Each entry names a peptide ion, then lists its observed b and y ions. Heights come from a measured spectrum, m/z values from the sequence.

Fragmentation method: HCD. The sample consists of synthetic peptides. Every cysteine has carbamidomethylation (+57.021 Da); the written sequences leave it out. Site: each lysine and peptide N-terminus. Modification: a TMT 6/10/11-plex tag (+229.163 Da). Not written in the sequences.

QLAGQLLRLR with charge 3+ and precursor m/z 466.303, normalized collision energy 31
MZ: 175.119 intensity: 100 ion: y1+
MZ: 222.656 intensity: 3 ion: y3++
MZ: 279.198 intensity: 8 ion: y4++
MZ: 288.203 intensity: 24 ion: y2+
MZ: 335.740 intensity: 11 ion: y5++
MZ: 358.229 intensity: 77 ion: b1+
MZ: 399.769 intensity: 5 ion: y6++
MZ: 428.280 intensity: 26 ion: y7++
MZ: 444.304 intensity: 9 ion: y3+
MZ: 463.798 intensity: 17 ion: y8++
MZ: 471.313 intensity: 78 ion: b2+
MZ: 520.340 intensity: 40 ion: y9++
MZ: 542.350 intensity: 74 ion: b3+
MZ: 555.353 intensity: 72 ion: b8++
MZ: 557.388 intensity: 14 ion: y4+
MZ: 599.371 intensity: 52 ion: b4+
MZ: 611.895 intensity: 37 ion: b9++
MZ: 670.472 intensity: 9 ion: y5+
MZ: 727.430 intensity: 67 ion: b5+
MZ: 798.531 intensity: 2 ion: y6+
MZ: 840.514 intensity: 19 ion: b6+
MZ: 855.552 intensity: 7 ion: y7+
MZ: 926.589 intensity: 5 ion: y8+
MZ: 953.598 intensity: 4 ion: b7+
MZ: 1039.673 intensity: 4 ion: y9+

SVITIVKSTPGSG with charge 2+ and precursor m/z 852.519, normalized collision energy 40
MZ: 163.071 intensity: 2 ion: y2+
MZ: 317.146 intensity: 24 ion: y4+
MZ: 317.202 intensity: 96 ion: b1+
MZ: 416.271 intensity: 94 ion: b2+
MZ: 418.193 intensity: 4 ion: y5+
MZ: 529.355 intensity: 70 ion: b3+
MZ: 600.410 intensity: 40 ion: b7++
MZ: 630.402 intensity: 100 ion: b4+
MZ: 643.926 intensity: 32 ion: b8++
MZ: 694.450 intensity: 15 ion: b9++
MZ: 743.486 intensity: 53 ion: b5+
MZ: 771.487 intensity: 4 ion: b11++
MZ: 842.555 intensity: 40 ion: b6+
MZ: 862.483 intensity: 18 ion: y7+
MZ: 961.552 intensity: 16 ion: y8+
MZ: 1074.636 intensity: 4 ion: y9+
MZ: 1175.683 intensity: 5 ion: y10+
MZ: 1288.767 intensity: 3 ion: y11+

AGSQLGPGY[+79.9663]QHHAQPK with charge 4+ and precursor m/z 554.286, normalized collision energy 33
MZ: 358.229 intensity: 5 ion: b2+
MZ: 376.276 intensity: 10 ion: y1+
MZ: 405.245 intensity: 4 ion: y5++
MZ: 445.261 intensity: 12 ion: b3+
MZ: 458.889 intensity: 4 ion: y9+++
MZ: 473.328 intensity: 37 ion: y2+
MZ: 473.775 intensity: 4 ion: y6++
MZ: 491.240 intensity: 74 ion: y10+++
MZ: 510.247 intensity: 35 ion: y11+++
MZ: 547.942 intensity: 4 ion: y12+++
MZ: 573.319 intensity: 100 ion: b4+
MZ: 601.387 intensity: 5 ion: y3+
MZ: 659.319 intensity: 4 ion: y8++
MZ: 672.424 intensity: 9 ion: y4+
MZ: 686.403 intensity: 13 ion: b5+
MZ: 687.829 intensity: 24 ion: y9++
MZ: 736.356 intensity: 80 ion: y10++
MZ: 743.425 intensity: 25 ion: b6+
MZ: 764.867 intensity: 51 ion: y11++
MZ: 809.483 intensity: 4 ion: y5+
MZ: 821.409 intensity: 8 ion: y12++

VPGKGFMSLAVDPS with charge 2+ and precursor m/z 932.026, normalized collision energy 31
MZ: 203.103 intensity: 29 ion: y2+
MZ: 318.130 intensity: 10 ion: y3+
MZ: 329.239 intensity: 49 ion: b1+
MZ: 588.354 intensity: 5 ion: b7++
MZ: 631.870 intensity: 11 ion: b8++
MZ: 688.412 intensity: 21 ion: b9++
MZ: 723.931 intensity: 43 ion: b10++
MZ: 767.910 intensity: 1 ion: y13++
MZ: 773.465 intensity: 25 ion: b11++
MZ: 830.978 intensity: 100 ion: b12++
MZ: 840.571 intensity: 1 ion: b4+
MZ: 1446.854 intensity: 1 ion: b10+
MZ: 1534.814 intensity: 2 ion: y13+